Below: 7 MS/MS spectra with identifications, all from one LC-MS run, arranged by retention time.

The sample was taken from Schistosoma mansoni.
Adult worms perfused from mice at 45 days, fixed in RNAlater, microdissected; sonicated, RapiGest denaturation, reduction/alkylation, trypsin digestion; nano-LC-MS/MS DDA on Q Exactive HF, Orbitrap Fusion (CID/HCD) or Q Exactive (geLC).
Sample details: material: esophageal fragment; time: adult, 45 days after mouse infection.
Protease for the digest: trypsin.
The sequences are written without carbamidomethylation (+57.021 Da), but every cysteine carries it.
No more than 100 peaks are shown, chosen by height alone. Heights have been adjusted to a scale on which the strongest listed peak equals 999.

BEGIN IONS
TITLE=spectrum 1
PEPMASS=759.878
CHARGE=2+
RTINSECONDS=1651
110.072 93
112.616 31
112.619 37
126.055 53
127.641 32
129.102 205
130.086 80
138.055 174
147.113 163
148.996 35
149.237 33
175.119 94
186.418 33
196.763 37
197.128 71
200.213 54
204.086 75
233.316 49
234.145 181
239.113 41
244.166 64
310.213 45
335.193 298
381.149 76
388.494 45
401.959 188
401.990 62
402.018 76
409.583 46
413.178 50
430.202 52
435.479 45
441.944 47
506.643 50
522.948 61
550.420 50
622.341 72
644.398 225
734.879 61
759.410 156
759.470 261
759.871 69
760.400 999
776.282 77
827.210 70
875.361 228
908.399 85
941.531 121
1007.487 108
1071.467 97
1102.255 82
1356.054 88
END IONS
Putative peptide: TSSHTM[+15.9949]DVPVITSK
Certainty: very high, 99%
Modifications: oxidation on M6 | Chemical formula: C63H107N17O24S
Identified fragments: 147.113 y(1), 234.145 y(2), 335.193 y(3), 644.398 y(6), 413.178 b(4), 776.282 b(7), 875.361 b(8), 129.102 y(1)-H2O, 130.086 y(1)-NH3, 941.531 y(9)-CH4SO, 310.213 PVI internal, 110.072 immonium H

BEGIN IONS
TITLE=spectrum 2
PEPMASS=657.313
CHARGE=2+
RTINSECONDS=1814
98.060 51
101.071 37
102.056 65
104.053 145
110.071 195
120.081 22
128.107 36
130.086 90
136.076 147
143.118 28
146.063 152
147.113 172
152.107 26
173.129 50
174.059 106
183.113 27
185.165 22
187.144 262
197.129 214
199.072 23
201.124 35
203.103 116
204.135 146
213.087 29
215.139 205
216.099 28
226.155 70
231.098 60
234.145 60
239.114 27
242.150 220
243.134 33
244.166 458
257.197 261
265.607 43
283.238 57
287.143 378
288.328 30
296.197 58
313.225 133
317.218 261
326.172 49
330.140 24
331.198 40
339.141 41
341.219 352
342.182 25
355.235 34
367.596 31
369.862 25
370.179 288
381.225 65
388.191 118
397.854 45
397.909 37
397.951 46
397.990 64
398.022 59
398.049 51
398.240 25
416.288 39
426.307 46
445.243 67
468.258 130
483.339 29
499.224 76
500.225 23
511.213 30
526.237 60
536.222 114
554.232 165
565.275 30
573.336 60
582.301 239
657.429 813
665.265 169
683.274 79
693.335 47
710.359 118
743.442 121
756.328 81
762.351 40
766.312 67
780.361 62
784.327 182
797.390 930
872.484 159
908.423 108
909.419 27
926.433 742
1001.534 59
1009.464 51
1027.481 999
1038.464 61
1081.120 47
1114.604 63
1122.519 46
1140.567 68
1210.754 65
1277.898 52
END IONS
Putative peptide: [+42.0106]-MLTESQNSHPK
Certainty: very high, 99%
Modifications: acetylation on the N-terminus | Chemical formula: C54H88N16O20S
Identified fragments: 147.113 y(1), 244.166 y(2), 381.225 y(3), 468.258 y(4), 582.301 y(5), 710.359 y(6), 797.390 y(7), 926.433 y(8), 1027.481 y(9), 1140.567 y(10), 174.059 b(1), 287.143 b(2), 388.191 b(3), 130.086 y(1)-NH3, 226.155 y(2)-H2O, 565.275 y(5)-NH3, 693.335 y(6)-NH3, 780.361 y(7)-NH3, 908.423 y(8)-H2O, 1009.464 y(9)-H2O, 370.179 b(3)-H2O, 499.224 b(4)-H2O, 146.063 a(1), 187.144 LT-CO internal, 197.129 LT-H2O internal, 203.103 TE-CO internal, 213.087 TE-H2O internal, 215.139 LT internal, 216.099 SQ internal, 231.098 TE internal, 330.140 SQN internal, 339.141 NSH internal, 101.071 immonium Q, 102.056 immonium E, 104.053 immonium M, 110.071 immonium H, 500.225 b(4)-H2O 13C, 909.419 y(8)-H2O 13C

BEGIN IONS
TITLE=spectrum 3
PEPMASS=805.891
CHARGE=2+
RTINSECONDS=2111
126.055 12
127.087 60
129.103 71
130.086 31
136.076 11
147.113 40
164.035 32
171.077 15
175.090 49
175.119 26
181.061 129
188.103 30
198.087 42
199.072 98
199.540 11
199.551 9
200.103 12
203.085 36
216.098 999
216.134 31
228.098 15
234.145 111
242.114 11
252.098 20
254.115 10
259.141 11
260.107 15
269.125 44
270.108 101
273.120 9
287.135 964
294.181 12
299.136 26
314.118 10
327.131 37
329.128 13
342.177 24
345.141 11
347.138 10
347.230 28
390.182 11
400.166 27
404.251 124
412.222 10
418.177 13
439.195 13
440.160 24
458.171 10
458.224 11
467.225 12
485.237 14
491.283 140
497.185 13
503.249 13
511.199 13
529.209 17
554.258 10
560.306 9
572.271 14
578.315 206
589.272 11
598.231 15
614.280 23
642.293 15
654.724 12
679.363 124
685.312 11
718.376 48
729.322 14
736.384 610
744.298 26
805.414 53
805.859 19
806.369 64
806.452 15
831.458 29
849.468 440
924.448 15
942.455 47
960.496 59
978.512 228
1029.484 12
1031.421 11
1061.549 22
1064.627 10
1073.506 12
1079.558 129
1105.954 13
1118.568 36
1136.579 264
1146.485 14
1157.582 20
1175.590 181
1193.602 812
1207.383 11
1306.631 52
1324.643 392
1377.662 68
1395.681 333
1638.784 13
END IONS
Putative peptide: SQAMGGTELGTSSGLSK
Certainty: very high, 99%
Modifications: none | Chemical formula: C64H111N19O27S
Identified fragments: 147.113 y(1), 234.145 y(2), 347.230 y(3), 404.251 y(4), 491.283 y(5), 578.315 y(6), 679.363 y(7), 736.384 y(8), 849.468 y(9), 978.512 y(10), 1079.558 y(11), 1136.579 y(12), 1193.602 y(13), 1324.643 y(14), 1395.681 y(15), 216.098 b(2), 287.135 b(3), 418.177 b(4), 129.103 y(1)-H2O, 130.086 y(1)-NH3, 216.134 y(2)-H2O, 560.306 y(6)-H2O, 718.376 y(8)-H2O, 831.458 y(9)-H2O, 960.496 y(10)-H2O, 1061.549 y(11)-H2O, 1118.568 y(12)-H2O, 1175.590 y(13)-H2O, 1306.631 y(14)-H2O, 1377.662 y(15)-H2O, 198.087 b(2)-H2O, 199.072 b(2)-NH3, 269.125 b(3)-H2O, 270.108 b(3)-NH3, 400.166 b(4)-H2O, 458.171 b(5)-NH3, 744.298 b(8)-H2O, 188.103 a(2), 259.141 a(3), 390.182 a(4), 175.090 AM-CO internal, 200.103 QA internal, 203.085 AM internal, 260.107 AMG internal, 345.141 GGTE internal, 347.138 MGGT internal

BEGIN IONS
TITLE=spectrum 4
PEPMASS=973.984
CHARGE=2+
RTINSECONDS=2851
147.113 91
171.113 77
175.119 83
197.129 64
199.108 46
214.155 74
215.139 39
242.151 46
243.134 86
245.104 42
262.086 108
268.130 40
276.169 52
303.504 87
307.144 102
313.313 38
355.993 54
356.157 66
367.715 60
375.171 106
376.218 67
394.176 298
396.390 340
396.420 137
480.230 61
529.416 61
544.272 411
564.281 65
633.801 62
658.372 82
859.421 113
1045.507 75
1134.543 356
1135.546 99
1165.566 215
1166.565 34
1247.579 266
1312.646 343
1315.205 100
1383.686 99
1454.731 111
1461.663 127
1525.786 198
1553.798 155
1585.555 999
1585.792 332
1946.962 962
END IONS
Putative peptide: LEMNREPTVLEAAVSCK
Certainty: high, 90%
Modifications: only the fixed ones | Chemical formula: C81H139N23O28S2
Identified fragments: 147.113 y(1), 307.144 y(2), 394.176 y(3), 564.281 y(5), 243.134 b(2), 1312.646 b(11), 1383.686 b(12), 1454.731 b(13), 1553.798 b(14), 215.139 a(2), 1946.962 p, 242.151 AAV internal
Likely also present: SANTIDVSDSVDSLPNADK (2+), giving 544.272 y(5), 859.421 y(8), 1247.579 y(12), 1461.663 y(14)

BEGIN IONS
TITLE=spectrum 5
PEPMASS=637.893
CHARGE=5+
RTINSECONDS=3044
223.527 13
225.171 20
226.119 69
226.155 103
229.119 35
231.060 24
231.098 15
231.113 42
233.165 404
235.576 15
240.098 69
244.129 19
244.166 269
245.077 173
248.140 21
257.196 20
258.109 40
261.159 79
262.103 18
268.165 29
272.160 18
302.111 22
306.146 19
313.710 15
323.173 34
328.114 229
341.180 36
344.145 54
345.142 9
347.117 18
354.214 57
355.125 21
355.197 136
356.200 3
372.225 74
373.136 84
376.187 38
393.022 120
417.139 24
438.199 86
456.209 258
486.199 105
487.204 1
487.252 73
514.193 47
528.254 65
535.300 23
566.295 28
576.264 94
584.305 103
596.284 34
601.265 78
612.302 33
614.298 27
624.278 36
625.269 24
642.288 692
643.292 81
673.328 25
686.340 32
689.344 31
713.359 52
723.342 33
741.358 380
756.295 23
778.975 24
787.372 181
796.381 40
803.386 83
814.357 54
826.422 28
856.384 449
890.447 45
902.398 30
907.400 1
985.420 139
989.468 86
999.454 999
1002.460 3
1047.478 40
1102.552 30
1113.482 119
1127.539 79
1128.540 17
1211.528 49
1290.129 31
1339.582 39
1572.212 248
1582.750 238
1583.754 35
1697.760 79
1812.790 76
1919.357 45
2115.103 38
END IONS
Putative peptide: KPDDWVDEQFIDDPDDKKPDNWDQPK
Certainty: very high, 99%
Modifications: none | Chemical formula: C141H201N35O50
Identified fragments: 244.166 y(2), 372.225 y(3), 487.252 y(4), 244.129 y(4)^2, 673.328 y(5), 787.372 y(6), 902.398 y(7), 999.454 y(8), 1127.539 y(9), 1582.750 y(13), 528.254 y(13)^3, 1697.760 y(14), 1812.790 y(15), 226.155 b(2), 341.180 b(3), 456.209 b(4), 642.288 b(5), 741.358 b(6), 856.384 b(7), 985.420 b(8), 1113.482 b(9), 354.214 y(3)-H2O, 355.197 y(3)-NH3, 323.173 b(3)-H2O, 438.199 b(4)-H2O, 624.278 b(5)-H2O, 625.269 b(5)-NH3, 723.342 b(6)-H2O, 713.359 a(6), 226.119 QP internal, 229.119 ID internal, 231.060 DD internal, 233.165 FI-CO internal, 240.098 EQ-H2O internal, 245.077 DE internal, 257.196 KK internal, 258.109 EQ internal, 261.159 FI internal, 302.111 DW internal, 328.114 PDD internal, 344.145 VDE internal, 355.125 DEQ-H2O internal, 373.136 DEQ internal, 376.187 FID internal, 417.139 DDW internal, 514.193 PDDW internal, 584.305 PDDKK internal, 756.295 PDNWDQ internal, 356.200 y(3)-NH3 13C, 643.292 b(5) 13C, 1128.540 y(9) 13C, 1583.754 y(13) 13C

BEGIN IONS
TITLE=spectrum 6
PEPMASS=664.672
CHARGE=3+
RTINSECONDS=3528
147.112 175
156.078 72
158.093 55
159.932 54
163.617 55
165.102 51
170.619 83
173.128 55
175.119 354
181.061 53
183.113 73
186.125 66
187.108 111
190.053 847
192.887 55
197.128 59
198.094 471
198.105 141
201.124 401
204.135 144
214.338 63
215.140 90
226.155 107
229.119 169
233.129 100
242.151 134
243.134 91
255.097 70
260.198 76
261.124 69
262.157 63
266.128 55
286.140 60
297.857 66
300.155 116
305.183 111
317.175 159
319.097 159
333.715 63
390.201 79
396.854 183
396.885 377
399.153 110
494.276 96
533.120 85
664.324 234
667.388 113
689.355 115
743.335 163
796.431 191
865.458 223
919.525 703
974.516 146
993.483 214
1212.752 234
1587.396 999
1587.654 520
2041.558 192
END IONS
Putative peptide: [+42.0106]-M[+15.9949]EVAMNNPKPFLSGITGK
Certainty: high, 90%
Modifications: acetylation on the N-terminus and oxidation on M1 | Chemical formula: C87H142N22O27S2
Identified fragments: 147.112 y(1), 204.135 y(2), 305.183 y(3), 919.525 y(9), 190.053 b(1), 319.097 b(2), 186.125 y(2)-H2O, 187.108 y(2)-NH3, 201.124 y(4)-NH3^2, 255.097 b(2)-CH4SO, 300.155 EVA internal

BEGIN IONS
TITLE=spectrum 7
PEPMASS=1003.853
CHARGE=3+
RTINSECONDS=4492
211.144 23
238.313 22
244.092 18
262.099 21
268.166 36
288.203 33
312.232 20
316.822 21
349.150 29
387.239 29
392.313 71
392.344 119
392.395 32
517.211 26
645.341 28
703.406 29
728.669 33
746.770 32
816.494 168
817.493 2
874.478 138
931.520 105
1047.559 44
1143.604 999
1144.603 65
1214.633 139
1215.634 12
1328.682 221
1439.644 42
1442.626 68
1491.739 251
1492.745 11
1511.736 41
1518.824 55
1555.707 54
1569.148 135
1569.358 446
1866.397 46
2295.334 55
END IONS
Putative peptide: KKVGADFQPIGFMVYNAPDDLNTLLSR
Certainty: high, 90%
Modifications: none | Chemical formula: C136H213N35O40S
Identified fragments: 703.406 y(6), 816.494 y(7), 931.520 y(8), 1143.604 y(10), 1214.633 y(11), 1328.682 y(12), 1491.739 y(13), 874.478 b(8), 1518.824 b(14), 211.144 PI internal, 244.092 GAD internal, 268.166 PIG internal, 349.150 YNA internal, 645.341 PIGFMV internal, 817.493 y(7) 13C, 1144.603 y(10) 13C, 1215.634 y(11) 13C, 1492.745 y(13) 13C